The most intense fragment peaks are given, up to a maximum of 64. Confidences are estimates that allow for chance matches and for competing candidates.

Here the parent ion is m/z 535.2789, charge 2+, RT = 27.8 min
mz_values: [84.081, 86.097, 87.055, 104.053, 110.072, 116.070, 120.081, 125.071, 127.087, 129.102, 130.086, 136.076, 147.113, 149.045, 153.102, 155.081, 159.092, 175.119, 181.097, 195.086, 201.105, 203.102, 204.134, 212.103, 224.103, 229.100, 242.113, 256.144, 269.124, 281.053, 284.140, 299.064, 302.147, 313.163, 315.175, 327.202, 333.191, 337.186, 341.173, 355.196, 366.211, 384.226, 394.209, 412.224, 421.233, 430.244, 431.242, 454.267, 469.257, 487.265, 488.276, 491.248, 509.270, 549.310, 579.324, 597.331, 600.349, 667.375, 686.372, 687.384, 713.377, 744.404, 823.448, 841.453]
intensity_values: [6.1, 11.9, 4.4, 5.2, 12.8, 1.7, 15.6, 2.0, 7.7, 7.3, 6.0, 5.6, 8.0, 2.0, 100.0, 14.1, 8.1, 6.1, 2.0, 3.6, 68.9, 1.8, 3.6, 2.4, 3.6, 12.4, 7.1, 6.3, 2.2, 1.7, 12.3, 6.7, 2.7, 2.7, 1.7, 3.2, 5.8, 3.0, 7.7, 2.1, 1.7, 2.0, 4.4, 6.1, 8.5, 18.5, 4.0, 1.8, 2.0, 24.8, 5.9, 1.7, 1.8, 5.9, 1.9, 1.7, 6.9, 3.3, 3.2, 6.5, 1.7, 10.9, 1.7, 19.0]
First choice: PMPGSLGPWK (0.99)
PTMs: none
Monoisotopic mass: 1068.5426 Da
Explained intensity: 56%
Backbone bonds with an ion: 8 of 9
Specificity: one end was not made by the enzyme
Order not shown by the fragments: P1-M2
Peak annotations: 147.113 [y1], 333.191 [y2], 430.244 [y3], 487.265 [y4], 600.349 [y5], 687.384 [y6], 744.404 [y7], 841.453 [y8], 421.233 [y8++], 229.100 [b2], 129.102 [y1-H2O], 130.086 [y1-NH3], 469.257 [y4-H2O], 823.448 [y8-H2O], 412.224 [y8-H2O++], 201.105 [a2], 127.087 [int PG-CO], 155.081 [int PG], 224.103 [int PGS-H2O], 242.113 [int PGS], 256.144 [int PW-CO], 284.140 [int PW], 355.196 [int PGSL], 509.270 [int PGSLGP], 84.081 [K-NH3 immonium], 86.097 [L/I immonium], 104.053 [M immonium], 159.092 [W immonium]

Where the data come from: Organism of origin: Mus musculus. Sample details: strain: C57BL/6J; material: retina; extract: global proteome (no glycan enrichment). Protease used: trypsin. Setup: LTQ Orbitrap Velos, HCD.